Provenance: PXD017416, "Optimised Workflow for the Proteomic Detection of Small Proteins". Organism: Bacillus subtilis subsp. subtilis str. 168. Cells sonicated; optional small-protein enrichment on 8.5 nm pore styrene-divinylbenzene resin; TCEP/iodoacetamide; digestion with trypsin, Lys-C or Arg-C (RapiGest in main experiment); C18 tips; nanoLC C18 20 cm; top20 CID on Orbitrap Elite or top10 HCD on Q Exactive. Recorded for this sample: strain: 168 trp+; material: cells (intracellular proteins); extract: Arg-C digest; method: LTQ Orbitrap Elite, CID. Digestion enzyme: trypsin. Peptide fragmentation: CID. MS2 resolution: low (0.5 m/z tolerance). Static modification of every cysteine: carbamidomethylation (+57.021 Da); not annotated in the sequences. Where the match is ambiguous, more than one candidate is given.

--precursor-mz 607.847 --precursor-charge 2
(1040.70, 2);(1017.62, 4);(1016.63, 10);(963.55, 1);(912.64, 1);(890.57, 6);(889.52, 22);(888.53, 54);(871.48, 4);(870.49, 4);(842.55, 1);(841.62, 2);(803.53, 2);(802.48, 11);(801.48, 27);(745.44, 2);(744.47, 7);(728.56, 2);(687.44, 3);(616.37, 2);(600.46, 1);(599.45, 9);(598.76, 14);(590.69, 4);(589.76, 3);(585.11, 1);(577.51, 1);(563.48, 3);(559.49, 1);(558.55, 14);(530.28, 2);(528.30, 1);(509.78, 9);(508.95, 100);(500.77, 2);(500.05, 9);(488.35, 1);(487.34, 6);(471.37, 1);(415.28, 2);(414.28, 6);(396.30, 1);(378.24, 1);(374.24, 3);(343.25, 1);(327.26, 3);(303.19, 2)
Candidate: VVKSGGAELAQR [99%]
Modified residues: none | Calculated monoisotopic mass: 1213.6779 Da | Backbone bonds with an ion: 10 of 11 | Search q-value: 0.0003 | Observed mass: 1213.679 Da
Peak assignments:
ion	m/z
y2	303.19
b3	327.26
y3	374.24
b4	414.28
b4 M+1	415.28
y4	487.34
y4 M+1	488.35
y10-18^2	500.05
y10^2	508.95
y11^2	558.55
parent-18^2	598.76
b7	599.45
b7 M+1	600.46
y5	616.37
y6	687.44
y7	744.47
y7 M+1	745.44
y8	801.48
y8 M+1	802.48
y9-18	870.49
y9	888.53
y9 M+1	889.52
y10	1016.63
y10 M+1	1017.62